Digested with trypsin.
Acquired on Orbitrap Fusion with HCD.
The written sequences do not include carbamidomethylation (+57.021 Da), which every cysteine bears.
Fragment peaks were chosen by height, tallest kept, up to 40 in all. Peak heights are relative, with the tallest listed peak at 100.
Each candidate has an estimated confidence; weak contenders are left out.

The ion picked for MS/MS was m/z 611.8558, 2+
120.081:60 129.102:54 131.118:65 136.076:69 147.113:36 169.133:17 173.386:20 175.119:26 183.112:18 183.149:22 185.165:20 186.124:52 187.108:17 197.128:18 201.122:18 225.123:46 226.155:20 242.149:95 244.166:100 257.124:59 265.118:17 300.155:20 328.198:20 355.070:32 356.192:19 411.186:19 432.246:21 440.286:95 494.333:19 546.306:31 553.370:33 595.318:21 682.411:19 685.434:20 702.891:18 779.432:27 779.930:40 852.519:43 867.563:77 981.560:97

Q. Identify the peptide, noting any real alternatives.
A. LQEGLEIPVPK
Est. probability: 0.99
Competing matches: none in contention

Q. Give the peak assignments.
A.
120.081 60 ?
129.102 54 y1-H2O
131.118 65 ?
136.076 69 ?
147.113 36 y1
169.133 17 internal PV-CO
173.386 20 ?
175.119 26 ?
183.112 18 ?
183.149 22 ?
185.165 20 ?
186.124 52 ?
187.108 17 ?
197.128 18 internal PV
201.122 18 ?
225.123 46 b2-NH3
226.155 20 y2-H2O
242.149 95 b2
244.166 100 y2
257.124 59 ?
265.118 17 ?
300.155 20 internal EGL
328.198 20 ?
355.070 32 ?
356.192 19 ?
411.186 19 b4-NH3
432.246 21 ?
440.286 95 y4
494.333 19 ?
546.306 31 y10-H2O++
553.370 33 y5
595.318 21 ?
682.411 19 y6
685.434 20 ?
702.891 18 ?
779.432 27 ?
779.930 40 ?
852.519 43 y8
867.563 77 ?
981.560 97 y9

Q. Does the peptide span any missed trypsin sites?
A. No site was missed.

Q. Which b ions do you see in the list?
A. b2.

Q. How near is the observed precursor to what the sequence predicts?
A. Theory gives m/z 611.8557; the error is then +0.1 ppm.

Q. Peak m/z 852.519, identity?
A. The signal at m/z 852.519 is annotated y8: the last 8 residues (GLEIPVPK), charge 1+.